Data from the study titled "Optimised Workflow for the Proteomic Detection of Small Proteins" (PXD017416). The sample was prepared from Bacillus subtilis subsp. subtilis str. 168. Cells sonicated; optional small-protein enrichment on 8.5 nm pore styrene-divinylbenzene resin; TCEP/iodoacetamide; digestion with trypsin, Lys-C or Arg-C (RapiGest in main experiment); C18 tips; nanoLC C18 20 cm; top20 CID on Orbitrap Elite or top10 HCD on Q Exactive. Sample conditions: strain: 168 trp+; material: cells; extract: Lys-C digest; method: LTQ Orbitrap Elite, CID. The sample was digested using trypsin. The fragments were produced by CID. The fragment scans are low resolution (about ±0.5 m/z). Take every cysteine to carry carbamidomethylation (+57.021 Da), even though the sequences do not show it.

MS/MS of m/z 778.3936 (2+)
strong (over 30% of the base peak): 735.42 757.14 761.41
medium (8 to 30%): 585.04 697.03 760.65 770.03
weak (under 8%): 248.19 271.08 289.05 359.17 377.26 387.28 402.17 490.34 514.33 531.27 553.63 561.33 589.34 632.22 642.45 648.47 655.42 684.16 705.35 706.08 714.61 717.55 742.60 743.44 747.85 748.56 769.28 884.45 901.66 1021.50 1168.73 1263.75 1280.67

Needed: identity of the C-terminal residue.
K = lysine.

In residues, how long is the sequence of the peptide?
Its length is 12 residues.

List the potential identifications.
[+43.0058]-TKDERVEHLEEK (prob. 85%); else another sequence or form (prob. 15%)

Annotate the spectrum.
387.28 = y3-H2O; 585.04 = y9^2+; 642.45 = y10^2+; 884.45 = b7-NH3; 1168.73 = y9; 1263.75 = b10-NH3; 1280.67 = b10

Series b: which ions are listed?
b10.